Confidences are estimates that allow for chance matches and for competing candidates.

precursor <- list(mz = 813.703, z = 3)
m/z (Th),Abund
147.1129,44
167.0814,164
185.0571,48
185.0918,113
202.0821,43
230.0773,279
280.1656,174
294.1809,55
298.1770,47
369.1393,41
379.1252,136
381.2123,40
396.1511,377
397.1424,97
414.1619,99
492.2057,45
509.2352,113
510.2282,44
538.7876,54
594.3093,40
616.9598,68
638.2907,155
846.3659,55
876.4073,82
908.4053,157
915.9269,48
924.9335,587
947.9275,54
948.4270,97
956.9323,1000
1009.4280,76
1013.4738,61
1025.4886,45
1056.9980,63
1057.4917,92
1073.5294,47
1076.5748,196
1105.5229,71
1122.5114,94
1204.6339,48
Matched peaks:
147.1129	y1 +K
294.1809	y2 +F
381.2123	y3 +S
908.4053	y15++
956.9323	y16++ +P
1013.4738	y17++ +L
1056.9980	y18++ +S
1105.5229	y19++ +P
230.0773	b2 +DN
414.1619	b4 +PS
876.4073	y15-CH4SO++
924.9335	y16-CH4SO++
947.9275	y16-H2O++
948.4270	y16-NH3++
396.1511	b4-H2O
509.2352	b5-H2O
202.0821	a2
167.0814	int. PS-H2O
185.0918	int. PS
280.1656	int. PSL-H2O
298.1770	int. PSL
1057.4917	y18++ isotope
Leading candidate: DNPSLPPFERPEAEAM(ox)C(cam)TSFK, high
Modifications: oxidation on M16 and carbamidomethylation on C17
Chemical formula: C105H159N27O36S2
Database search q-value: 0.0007
Protein: Albumin (Alb, P07724)
Position in protein: 132-152
Observed mass: 2438.087 Da
Peptide ends: one end was not made by the enzyme
Residues whose order the peaks leave open: D1-N2, P7-T18

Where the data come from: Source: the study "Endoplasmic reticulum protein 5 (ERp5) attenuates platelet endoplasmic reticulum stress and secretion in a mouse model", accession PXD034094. The biological source of the sample is Mus musculus. The study asks how loss of the intracellular protein disulphide isomerase ERp5 (Pdia6) affects platelet ER stress and secretion, using mice with a platelet-specific ERp5 knockout (Pf4Cre+/ERp5fl/fl) and wild-type controls. Platelet lysates and thrombin-activated releasates were profiled by label-free proteomics. The sample: genotype: wild type; material: platelet releasate; treatment: thrombin 0.5 U/ml; time: 5 min; sex: male. Enzymatic digestion was performed using trypsin. Which instrument and fragmentation? Q Exactive HF and HCD.